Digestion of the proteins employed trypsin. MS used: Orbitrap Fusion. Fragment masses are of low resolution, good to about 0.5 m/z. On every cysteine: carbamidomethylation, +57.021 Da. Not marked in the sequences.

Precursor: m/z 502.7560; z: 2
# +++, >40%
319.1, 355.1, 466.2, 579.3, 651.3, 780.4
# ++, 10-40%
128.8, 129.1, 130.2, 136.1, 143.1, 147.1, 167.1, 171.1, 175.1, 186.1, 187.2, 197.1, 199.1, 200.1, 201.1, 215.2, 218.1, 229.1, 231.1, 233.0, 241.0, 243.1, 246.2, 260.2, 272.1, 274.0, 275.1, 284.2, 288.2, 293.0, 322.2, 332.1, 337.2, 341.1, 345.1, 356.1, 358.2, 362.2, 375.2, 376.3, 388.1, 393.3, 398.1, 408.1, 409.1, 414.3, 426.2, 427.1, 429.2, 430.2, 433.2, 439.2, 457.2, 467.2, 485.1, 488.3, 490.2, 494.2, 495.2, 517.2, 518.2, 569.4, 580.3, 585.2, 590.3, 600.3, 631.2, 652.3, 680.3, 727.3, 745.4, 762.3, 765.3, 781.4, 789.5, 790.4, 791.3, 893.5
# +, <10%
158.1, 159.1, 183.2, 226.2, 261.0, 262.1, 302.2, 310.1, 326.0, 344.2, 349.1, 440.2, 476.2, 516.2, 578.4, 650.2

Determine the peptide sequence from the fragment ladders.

The precursor ion at m/z 502.7560 carries charge 2+, so its neutral mass is 1003.497 Da.

y ions read from the C-terminal end; the starting point is water plus a proton (19.018):
y1 147.1: +128.1 = K/Q
y2 218.1: +71.0 = A
y3 319.1: +101.0 = T
y4 466.2: +147.1 = F
y5 579.3: +113.1 = L/I
y 893.5: +314.2 = maybe K/Q + W; order not shown
Taking the last y ion from MH+ leaves 111.0 = a gap of unknown composition

b ions read from the N-terminal end; the starting point is a proton (1.007):
b 241.0: +240.0 = a gap of unknown composition
b 355.1: +114.1 = N
b 426.2: +71.1 = A

Between the cleavages of b 241.0 and y 893.5, by the precursor mass: 129.0 = E

From these steps alone: [111.0 Da]ENALFTA(K/Q). Leu and Ile weigh the same, so both are written L.

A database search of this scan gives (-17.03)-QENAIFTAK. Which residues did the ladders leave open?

111.0 = (-17.03)-Q (calculated 111.032)
Its calculated mass is 1003.497 Da, and the precursor gives 1003.497.

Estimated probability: 99%
Fragment matches:
147.1,y1
218.1,y2
241.0,b2
302.2,y3-NH3
319.1,y3
337.2,b3-H2O
355.1,b3
356.1,b3 isotope
408.1,b4-H2O
426.2,b4
466.2,y4
579.3,y5
580.3,y5 isotope
893.5,y8